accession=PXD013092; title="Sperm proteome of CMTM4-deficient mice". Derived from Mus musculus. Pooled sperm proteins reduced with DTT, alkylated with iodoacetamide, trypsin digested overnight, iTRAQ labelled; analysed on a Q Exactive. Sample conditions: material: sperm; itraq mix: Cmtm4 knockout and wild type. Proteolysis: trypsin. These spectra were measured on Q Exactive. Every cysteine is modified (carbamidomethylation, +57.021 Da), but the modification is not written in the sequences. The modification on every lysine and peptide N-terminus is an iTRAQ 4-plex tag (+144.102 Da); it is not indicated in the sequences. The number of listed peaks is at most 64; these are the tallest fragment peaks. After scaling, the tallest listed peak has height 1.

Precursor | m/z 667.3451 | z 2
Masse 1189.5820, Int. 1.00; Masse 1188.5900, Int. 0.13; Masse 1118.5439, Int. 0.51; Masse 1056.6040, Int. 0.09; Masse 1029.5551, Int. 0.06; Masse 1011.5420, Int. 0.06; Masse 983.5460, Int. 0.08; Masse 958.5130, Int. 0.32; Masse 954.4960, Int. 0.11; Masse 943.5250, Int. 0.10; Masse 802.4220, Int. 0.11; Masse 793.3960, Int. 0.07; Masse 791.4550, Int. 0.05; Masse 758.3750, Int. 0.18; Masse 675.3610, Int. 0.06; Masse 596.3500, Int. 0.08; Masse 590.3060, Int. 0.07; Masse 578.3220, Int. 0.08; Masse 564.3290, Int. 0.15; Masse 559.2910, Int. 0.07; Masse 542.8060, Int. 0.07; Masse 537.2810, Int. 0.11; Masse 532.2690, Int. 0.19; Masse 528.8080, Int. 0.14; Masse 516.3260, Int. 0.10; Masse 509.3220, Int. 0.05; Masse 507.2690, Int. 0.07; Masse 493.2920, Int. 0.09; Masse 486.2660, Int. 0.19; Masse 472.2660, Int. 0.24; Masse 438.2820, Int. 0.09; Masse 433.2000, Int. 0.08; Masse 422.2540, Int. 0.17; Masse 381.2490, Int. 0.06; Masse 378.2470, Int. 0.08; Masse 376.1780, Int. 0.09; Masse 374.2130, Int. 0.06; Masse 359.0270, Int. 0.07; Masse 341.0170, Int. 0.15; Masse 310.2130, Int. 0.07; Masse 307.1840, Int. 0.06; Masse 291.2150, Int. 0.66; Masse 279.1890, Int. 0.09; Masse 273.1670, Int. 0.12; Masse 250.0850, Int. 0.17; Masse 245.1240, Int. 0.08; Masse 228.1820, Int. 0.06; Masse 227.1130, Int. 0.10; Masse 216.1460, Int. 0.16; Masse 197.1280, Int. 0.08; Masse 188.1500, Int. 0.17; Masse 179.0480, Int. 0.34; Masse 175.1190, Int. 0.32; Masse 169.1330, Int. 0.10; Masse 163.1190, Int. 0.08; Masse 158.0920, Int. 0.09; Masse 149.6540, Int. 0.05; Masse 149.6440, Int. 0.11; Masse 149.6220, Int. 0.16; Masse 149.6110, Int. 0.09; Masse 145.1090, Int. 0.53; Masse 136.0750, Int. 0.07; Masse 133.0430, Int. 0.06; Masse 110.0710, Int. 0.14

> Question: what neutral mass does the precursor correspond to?
1332.676 Da, i.e. (m/z − 1.00728) × 2.

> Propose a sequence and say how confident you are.
ACGVSRPVIAC [secure]

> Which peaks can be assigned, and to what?
C(cam) immonium = 133.0430, cleaved tag = 145.1090, y1 = 179.0480, a1 = 188.1500, b1 = 216.1460, y2 = 250.0850, internal-PVI = 310.2130, b2 = 376.1780, internal-PVIA = 381.2490, b3 = 433.2000, b8²⁺ = 486.2660, b4 = 532.2690, b9²⁺ = 542.8060, y5 = 559.2910, b10²⁺ = 578.3220, b6-NH3 = 758.3750, y7 = 802.4220, b8-NH3 = 954.4960, y9 = 958.5130, y10 = 1118.5439

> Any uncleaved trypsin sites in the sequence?
None.

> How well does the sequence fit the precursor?
Calculated m/z: 667.3455; error: -0.6 ppm.

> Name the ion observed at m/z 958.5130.
The peak at m/z 958.5130 is assigned to y9, which represents the last 9 residues (GVSRPVIAC), charge 1+.